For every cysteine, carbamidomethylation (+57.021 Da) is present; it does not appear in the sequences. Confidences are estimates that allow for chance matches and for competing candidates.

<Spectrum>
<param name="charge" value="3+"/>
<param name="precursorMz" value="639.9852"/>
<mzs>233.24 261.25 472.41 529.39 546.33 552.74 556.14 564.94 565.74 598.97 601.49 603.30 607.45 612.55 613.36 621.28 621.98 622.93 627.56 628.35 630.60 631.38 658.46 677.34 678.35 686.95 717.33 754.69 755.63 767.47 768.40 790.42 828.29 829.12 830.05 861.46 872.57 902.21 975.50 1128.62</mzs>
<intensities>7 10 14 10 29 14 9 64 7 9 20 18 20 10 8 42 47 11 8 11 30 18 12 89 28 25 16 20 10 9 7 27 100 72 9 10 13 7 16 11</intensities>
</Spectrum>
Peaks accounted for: 546.33 [y(4)]; 677.34 [y(5)]; 790.42 [y(6)]; 861.46 [y(7)]; 975.50 [y(8)]; 552.74 [y(9)^2+]; 601.49 [y(10)^2+]; 658.46 [y(11)^2+]; 603.30 [b(5)]; 717.33 [b(6)]; 472.41 [b(8)^2+]; 529.39 [b(9)^2+]; 1128.62 [b(10)]; 564.94 [b(10)^2+]; 621.28 [b(11)^2+]; 686.95 [b(12)^2+]; 872.57 [b(15)^2+]; 612.55 [b(11)-H2O^2+]; 678.35 [y(5) 13C]
Putative peptide: KTMEINPENAIMEELR
Reliability: confident, 99%
Could also be: none
Modified residues: none
Monoisotopic mass: 1916.9336 Da
Error: +0.1 ppm
Share of listed intensity explained: 52%
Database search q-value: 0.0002
Precursor neutral mass: 1916.934 Da
Stretches of unproven order: K1-I5, E13-L15

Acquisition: The sample was sourced from Ceratopteris richardii. Recorded for this sample: run type: fraction series; material: frond extract; extract: native extract, size exclusion chromatography. Enzyme: trypsin. These spectra were measured on Orbitrap Fusion. The fragment scans are low resolution (about ±0.5 m/z).